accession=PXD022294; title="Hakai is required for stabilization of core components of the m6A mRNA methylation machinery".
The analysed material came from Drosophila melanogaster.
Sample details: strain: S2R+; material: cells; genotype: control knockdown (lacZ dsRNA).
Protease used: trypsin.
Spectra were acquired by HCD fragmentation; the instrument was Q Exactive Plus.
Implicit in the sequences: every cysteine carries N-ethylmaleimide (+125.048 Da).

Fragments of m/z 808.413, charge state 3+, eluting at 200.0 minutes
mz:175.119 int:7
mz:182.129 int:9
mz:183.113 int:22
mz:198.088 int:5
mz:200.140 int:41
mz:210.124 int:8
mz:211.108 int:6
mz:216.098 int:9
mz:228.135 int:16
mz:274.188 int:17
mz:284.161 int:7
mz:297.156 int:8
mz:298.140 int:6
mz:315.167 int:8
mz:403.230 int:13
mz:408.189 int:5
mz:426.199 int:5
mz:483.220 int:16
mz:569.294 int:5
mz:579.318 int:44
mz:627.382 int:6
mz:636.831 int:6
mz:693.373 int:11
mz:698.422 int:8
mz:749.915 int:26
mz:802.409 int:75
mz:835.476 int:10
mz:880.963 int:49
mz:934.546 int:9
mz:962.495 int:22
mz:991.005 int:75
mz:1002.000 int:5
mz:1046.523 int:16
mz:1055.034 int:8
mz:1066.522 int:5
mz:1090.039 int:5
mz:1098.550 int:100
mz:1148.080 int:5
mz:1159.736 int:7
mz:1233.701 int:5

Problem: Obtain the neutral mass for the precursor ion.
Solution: By the relation M = (m/z − 1.00728) × 3, M is 2422.217 Da.

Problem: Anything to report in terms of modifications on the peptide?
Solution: Modifications to report: none.

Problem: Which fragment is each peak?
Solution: 175.12 -> y1; 198.09 -> internal-SQ-H2O; 200.14 -> a2; 210.12 -> b2-H2O; 211.11 -> b2-NH3; 216.10 -> internal-SQ; 228.14 -> b2; 274.19 -> y2; 297.16 -> b3-H2O; 298.14 -> b3-NH3; 315.17 -> b3; 403.23 -> y3; 426.20 -> b4-NH3; 483.22 -> b5-NH3; 579.32 -> y9++; 636.83 -> y10++; 693.37 -> y11++; 749.92 -> y12++; 802.41 -> precursor-H2O+++; 880.96 -> y14++; 962.50 -> y15++; 991.01 -> y16++; 1002.00 -> b17-H2O++; 1046.52 -> y17-NH3++; 1055.03 -> y17++; 1066.52 -> b18-H2O++; 1090.04 -> y18-NH3++; 1098.55 -> y18++; 1148.08 -> y19++

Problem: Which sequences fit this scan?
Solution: QVSQGYFDILDQRIELDEVR (prob. 0.99)

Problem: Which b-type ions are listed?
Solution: b2 and b3.

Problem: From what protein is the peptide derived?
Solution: Isoleucine--tRNA ligase, cytoplasmic (IleRS, Q8MSW0), residues 941 to 960.

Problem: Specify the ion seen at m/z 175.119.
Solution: The peak at m/z 175.119 is y1: the last residue (R), charge 1+.